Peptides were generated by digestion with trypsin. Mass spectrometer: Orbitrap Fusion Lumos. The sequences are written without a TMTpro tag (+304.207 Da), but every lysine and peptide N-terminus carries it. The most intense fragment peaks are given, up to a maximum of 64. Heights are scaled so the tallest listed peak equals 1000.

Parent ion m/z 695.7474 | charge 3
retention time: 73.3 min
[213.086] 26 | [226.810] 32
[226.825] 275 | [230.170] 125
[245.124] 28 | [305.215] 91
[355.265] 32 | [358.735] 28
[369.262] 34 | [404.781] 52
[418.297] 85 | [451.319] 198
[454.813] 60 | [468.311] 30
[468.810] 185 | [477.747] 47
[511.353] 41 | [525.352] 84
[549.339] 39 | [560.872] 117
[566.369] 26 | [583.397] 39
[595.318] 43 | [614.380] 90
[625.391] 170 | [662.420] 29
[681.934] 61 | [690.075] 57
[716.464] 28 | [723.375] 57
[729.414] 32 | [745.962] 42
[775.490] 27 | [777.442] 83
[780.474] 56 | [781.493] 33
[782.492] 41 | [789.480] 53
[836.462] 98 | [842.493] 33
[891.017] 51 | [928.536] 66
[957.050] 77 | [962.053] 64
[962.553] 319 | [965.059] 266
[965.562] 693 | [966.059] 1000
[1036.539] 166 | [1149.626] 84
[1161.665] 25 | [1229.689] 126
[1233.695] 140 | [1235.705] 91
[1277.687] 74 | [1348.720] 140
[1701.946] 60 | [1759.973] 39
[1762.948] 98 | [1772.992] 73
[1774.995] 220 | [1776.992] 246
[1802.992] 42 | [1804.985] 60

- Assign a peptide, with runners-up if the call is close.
  KAQIAELQSFVSR [high]

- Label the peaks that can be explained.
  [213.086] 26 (unassigned) | [226.810] 32 (unassigned)
[226.825] 275 (unassigned) | [230.170] 125 (unassigned)
[245.124] 28 (y2-NH3) | [305.215] 91 (cleaved tag)
[355.265] 32 (unassigned) | [358.735] 28 (unassigned)
[369.262] 34 (b1++) | [404.781] 52 (b2++)
[418.297] 85 (unassigned) | [451.319] 198 (unassigned)
[454.813] 60 (unassigned) | [468.311] 30 (unassigned)
[468.810] 185 (b3++) | [477.747] 47 (unassigned)
[511.353] 41 (unassigned) | [525.352] 84 (b4++)
[549.339] 39 (unassigned) | [560.872] 117 (b5++)
[566.369] 26 (unassigned) | [583.397] 39 (unassigned)
[595.318] 43 (y5) | [614.380] 90 (unassigned)
[625.391] 170 (b6++) | [662.420] 29 (unassigned)
[681.934] 61 (b7++) | [690.075] 57 (parent-NH3+++)
[716.464] 28 (unassigned) | [723.375] 57 (y6)
[729.414] 32 (unassigned) | [745.962] 42 (b8++)
[775.490] 27 (unassigned) | [777.442] 83 (unassigned)
[780.474] 56 (b9-H2O++) | [781.493] 33 (unassigned)
[782.492] 41 (unassigned) | [789.480] 53 (b9++)
[836.462] 98 (y7) | [842.493] 33 (unassigned)
[891.017] 51 (unassigned) | [928.536] 66 (unassigned)
[957.050] 77 (unassigned) | [962.053] 64 (unassigned)
[962.553] 319 (unassigned) | [965.059] 266 (unassigned)
[965.562] 693 (unassigned) | [966.059] 1000 (unassigned)
[1036.539] 166 (y9) | [1149.626] 84 (y10)
[1161.665] 25 (unassigned) | [1229.689] 126 (unassigned)
[1233.695] 140 (unassigned) | [1235.705] 91 (unassigned)
[1277.687] 74 (y11) | [1348.720] 140 (y12)
[1701.946] 60 (unassigned) | [1759.973] 39 (unassigned)
[1762.948] 98 (unassigned) | [1772.992] 73 (unassigned)
[1774.995] 220 (unassigned) | [1776.992] 246 (unassigned)
[1802.992] 42 (unassigned) | [1804.985] 60 (unassigned)